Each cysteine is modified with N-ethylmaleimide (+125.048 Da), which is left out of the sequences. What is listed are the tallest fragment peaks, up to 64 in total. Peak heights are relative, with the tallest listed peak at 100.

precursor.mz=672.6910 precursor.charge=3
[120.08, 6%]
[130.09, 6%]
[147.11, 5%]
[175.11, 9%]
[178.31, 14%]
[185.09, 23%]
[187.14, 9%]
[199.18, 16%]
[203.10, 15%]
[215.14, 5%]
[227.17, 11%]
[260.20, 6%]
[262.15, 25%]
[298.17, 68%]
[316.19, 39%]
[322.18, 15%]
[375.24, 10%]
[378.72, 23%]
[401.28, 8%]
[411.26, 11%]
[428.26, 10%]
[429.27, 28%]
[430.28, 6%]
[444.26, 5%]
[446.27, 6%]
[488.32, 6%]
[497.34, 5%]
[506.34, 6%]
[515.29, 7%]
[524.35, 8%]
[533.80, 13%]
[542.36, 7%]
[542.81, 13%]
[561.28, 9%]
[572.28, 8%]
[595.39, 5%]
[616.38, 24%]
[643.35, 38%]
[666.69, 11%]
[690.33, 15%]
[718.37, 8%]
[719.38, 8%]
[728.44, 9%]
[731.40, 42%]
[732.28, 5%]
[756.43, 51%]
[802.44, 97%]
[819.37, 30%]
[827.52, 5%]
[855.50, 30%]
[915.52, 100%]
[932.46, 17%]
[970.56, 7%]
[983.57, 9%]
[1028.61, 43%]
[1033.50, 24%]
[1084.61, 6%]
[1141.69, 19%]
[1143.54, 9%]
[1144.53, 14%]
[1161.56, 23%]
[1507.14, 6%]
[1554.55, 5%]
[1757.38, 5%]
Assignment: RSTVAQLVQTLEEN(+0.98)DALK (confidence 98%)
Formula: C85H146N24O32 | Calculated monoisotopic mass: 2015.0535 Da | Mass error: -1.2 ppm | Explained intensity: 37% | Bond coverage: 13 of 17 | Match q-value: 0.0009 | Measured neutral mass: 2015.051 Da | Order taken from the database: R1-V4, D15-A16
Peak labels: 147.11 = y1, 260.20 = y2, 446.27 = y4, 561.28 = y5, 690.33 = y6, 819.37 = y7, 932.46 = y8, 1033.50 = y9, 1161.56 = y10, 444.26 = b4, 515.29 = b5, 643.35 = b6, 322.18 = b6(2+), 756.43 = b7, 378.72 = b7(2+), 855.50 = b8, 428.26 = b8(2+), 983.57 = b9, 1084.61 = b10, 542.81 = b10(2+), 130.09 = y1-17, 1143.54 = y10-18, 1144.53 = y10-17, 572.28 = y10-18(2+), 533.80 = b10-18(2+), 719.38 = b13-18(2+), 728.44 = a7, 666.69 = precursor-18(3+)

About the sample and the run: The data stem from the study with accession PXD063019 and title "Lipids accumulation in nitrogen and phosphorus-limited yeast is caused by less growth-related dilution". Species listed for the study: Yarrowia lipolytica and Rhodotorula toruloides. Sample details: strain: IFO0880; material: cells; method: label-free data-dependent acquisition, Orbitrap Fusion Lumos. Enzyme used for proteolysis: trypsin. Fragmentation: HCD.